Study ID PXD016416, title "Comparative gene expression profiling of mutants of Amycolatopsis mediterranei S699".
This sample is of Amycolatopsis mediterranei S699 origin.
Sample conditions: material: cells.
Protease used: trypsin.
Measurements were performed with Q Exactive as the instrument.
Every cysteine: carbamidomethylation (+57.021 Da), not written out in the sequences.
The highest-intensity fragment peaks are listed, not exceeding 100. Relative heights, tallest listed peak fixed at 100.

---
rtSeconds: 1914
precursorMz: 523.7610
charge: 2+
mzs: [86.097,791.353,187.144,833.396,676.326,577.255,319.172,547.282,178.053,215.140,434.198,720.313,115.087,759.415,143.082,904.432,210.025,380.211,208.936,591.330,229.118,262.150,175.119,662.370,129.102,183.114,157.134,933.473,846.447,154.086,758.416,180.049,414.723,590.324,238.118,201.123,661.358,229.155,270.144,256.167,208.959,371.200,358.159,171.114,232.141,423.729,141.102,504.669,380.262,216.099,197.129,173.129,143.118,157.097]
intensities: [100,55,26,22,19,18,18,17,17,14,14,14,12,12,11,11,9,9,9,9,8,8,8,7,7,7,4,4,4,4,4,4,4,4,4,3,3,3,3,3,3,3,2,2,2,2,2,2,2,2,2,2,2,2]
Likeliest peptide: AAIDELDSGR - 0.99
Modifications: none; Chemical formula: C42H71N13O18; Calculated mass: 1045.5040 Da; Explained intensity: 52%; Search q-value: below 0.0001; From protein: DUF885 domain-containing protein (RAM_15115, A0A9R0NVR3); Protein positions: 1185-1194; Protein's organism: Amycolatopsis mediterranei; Observed mass: 1045.507 Da; Residues the ladder does not order: none
Labelled peaks:
86.097 imm(L/I)
791.353 y7
676.326 y6
319.172 y3
547.282 y5
434.198 y4
115.087 a2
143.082 b2
904.432 y8
229.118 ID internal
175.119 y1
201.123 ID-CO internal
256.167 b3
371.200 b4
358.159 IDE internal
232.141 y2